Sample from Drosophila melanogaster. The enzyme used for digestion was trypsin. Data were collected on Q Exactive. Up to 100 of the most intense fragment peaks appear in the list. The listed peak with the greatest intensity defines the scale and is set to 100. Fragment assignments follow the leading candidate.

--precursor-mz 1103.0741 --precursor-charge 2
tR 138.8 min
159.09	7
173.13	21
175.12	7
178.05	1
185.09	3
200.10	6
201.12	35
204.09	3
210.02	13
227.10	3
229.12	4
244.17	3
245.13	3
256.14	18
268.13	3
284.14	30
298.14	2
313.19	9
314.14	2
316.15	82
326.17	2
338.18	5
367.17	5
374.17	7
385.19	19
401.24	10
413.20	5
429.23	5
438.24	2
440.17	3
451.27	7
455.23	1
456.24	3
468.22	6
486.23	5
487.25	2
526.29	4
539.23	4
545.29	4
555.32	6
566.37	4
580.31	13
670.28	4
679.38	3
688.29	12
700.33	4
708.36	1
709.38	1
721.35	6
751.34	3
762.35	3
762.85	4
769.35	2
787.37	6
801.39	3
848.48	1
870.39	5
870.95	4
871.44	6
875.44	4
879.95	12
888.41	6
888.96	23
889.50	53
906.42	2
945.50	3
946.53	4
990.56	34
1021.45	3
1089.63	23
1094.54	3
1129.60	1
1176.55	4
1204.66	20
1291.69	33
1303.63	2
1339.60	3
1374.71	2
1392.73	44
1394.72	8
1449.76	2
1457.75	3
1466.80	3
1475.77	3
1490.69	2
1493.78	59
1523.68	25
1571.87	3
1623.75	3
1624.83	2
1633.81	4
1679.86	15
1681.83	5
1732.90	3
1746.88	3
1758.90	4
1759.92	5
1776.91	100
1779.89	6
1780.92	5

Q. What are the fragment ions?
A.
175.12,y1
338.18,y2
451.27,y3
580.31,y4
679.38,y5
990.56,y8
1089.63,y9
1204.66,y10
1291.69,y11
1392.73,y12
1493.78,y13
1679.86,y14
1776.91,y15
888.96,y15++
945.50,y16++
201.12,b2
316.15,b3
429.23,b4
526.29,b5
1475.77,y13-H2O
1758.90,y15-H2O
879.95,y15-H2O++
298.14,b3-H2O
173.13,a2
401.24,a4
229.12,internal ID
256.14,internal PW-CO
284.14,internal PW
326.17,internal DIP
367.17,internal PWT-H2O
385.19,internal PWT
413.20,internal DVTP
486.23,internal PWTT
688.29,internal PWTTSD
159.09,imm W

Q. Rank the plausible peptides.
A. SIDIPWTTSDVTPLVEIYR
Match confidence: very strong